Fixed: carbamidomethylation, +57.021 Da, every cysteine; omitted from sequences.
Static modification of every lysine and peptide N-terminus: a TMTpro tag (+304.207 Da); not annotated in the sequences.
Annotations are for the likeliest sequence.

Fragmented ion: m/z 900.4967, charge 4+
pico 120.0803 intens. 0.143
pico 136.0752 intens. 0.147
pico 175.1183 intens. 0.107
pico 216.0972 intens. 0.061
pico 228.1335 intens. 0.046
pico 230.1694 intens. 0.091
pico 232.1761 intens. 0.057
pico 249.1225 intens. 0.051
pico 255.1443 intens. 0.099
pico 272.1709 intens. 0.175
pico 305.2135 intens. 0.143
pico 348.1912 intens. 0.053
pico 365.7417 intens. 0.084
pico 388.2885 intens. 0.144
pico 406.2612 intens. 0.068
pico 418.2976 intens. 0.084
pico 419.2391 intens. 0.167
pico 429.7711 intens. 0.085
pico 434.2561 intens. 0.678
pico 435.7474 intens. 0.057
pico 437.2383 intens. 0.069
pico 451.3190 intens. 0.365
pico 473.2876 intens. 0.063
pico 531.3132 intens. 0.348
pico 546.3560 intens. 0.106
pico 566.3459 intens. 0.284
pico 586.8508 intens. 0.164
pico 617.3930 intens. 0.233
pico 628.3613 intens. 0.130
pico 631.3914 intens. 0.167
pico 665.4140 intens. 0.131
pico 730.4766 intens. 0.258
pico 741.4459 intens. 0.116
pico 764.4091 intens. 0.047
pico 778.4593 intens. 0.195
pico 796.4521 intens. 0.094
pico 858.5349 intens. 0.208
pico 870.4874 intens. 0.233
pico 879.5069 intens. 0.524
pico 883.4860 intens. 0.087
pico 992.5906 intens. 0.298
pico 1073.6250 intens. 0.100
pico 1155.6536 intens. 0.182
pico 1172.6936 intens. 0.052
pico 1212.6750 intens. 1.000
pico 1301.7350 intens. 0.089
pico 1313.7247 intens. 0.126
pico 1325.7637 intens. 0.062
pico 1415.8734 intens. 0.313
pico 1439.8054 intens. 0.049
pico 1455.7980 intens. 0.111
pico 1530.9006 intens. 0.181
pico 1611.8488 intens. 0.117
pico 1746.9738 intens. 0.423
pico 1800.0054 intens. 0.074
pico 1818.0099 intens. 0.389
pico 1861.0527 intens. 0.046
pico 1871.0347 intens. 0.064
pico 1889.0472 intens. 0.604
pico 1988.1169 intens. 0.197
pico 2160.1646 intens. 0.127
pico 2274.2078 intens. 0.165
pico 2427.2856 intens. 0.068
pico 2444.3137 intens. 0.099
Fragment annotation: 120.0803 is Imm-F, 136.0752 is Imm-Y, 175.1183 is y1, 228.1335 is internal-NI, 249.1225 is internal-TF, 255.1443 is y2-NH3, 272.1709 is y2, 305.2135 is whole tag, 348.1912 is internal-TFV, 406.2612 is a1, 419.2391 is y3, 434.2561 is b1, 437.2383 is internal-PPLE, 531.3132 is b2, 628.3613 is b3, 631.3914 is y5, 741.4459 is b4, 764.4091 is internal-KDTD, 778.4593 is y6, 870.4874 is b5, 879.5069 is y7, 992.5906 is y8, 1155.6536 is y9, 1212.6750 is y10, 1325.7637 is y11, 1415.8734 is b7, 1439.8054 is y12, 1530.9006 is b8, 1611.8488 is y14, 1746.9738 is b10, 1800.0054 is b11-H2O, 1818.0099 is b11, 1861.0527 is a12, 1871.0347 is b12-H2O, 1889.0472 is b12, 1988.1169 is b13, 2160.1646 is b15, 2274.2078 is b16, 2427.2856 is b18-NH3, 2444.3137 is b18
Best match: EPPLELKDTDAAVGDNIGYITFVLFPR
Match confidence: 99%
PTMs: only the fixed ones
Chemical formula: C154[13C]14H262N34[15N]4O48
Theoretical neutral mass: 3597.9580 Da
Precursor error: -0.1 ppm
Explained intensity: 72%
Backbone bonds with an ion: 22 of 26
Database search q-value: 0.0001
From protein: Actin-related protein 2/3 complex subunit 2 (Arpc2, Q9CVB6)
Position in protein: 204-230
Order not shown by the fragments: L6-K7, T9-D10, G14-D15, V23-L24

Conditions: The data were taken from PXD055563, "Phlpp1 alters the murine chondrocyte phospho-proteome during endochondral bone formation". The sample was taken from Mus musculus. Recorded for this sample: material: chondrocytes; extract: total protein (unenriched); fraction: 10. Cleaved with trypsin. Spectra were acquired on Orbitrap Fusion Lumos.